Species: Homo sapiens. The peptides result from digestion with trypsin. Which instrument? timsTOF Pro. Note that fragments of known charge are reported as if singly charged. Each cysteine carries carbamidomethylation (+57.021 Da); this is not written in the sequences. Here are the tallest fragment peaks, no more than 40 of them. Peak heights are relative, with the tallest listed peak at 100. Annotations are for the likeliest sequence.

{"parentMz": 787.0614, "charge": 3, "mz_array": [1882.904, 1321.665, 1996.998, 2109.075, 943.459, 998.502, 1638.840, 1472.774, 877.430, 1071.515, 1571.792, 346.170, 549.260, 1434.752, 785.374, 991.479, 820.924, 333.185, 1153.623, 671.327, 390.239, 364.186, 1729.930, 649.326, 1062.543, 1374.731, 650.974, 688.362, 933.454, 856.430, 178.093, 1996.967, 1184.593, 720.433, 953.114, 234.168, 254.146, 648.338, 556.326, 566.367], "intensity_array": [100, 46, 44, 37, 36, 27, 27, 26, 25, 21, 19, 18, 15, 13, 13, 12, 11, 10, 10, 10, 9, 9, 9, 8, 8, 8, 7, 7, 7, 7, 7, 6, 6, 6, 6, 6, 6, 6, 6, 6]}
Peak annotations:
333.185: y3 +TGR
549.260: y5 +TD
648.338: y6 +V
856.430: y8 +AH
943.459: y9 +S
1071.515: y10 +Q
1184.593: y11 +I
1321.665: y12 +H
1434.752: y13 +L
1638.840: y15 +GF
877.430: y16^2 +N[+0.9840]
1882.904: y17 +E
998.502: y18^2 +L
2109.075: y19 +I
364.186: b3 +YSI
933.454: y17-NH3^2
346.170: b3-H2O
Proposed sequence: YSILEN[+0.9840]GFLHIQSAHVTDTGR
Estimated confidence: 0.95
Chemical formula: C104H159N29O34
Calculated monoisotopic mass: 2358.1604 Da
Cleavages seen: 14 of 20
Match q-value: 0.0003
Source protein: Hemicentin-1 (HMCN1, Q96RW7)
Taxon: Homo sapiens
Observed mass: 2358.162 Da
Stretches of unproven order: Y1-S2, G7-F8, A14-H15, T17-D18, T19-R21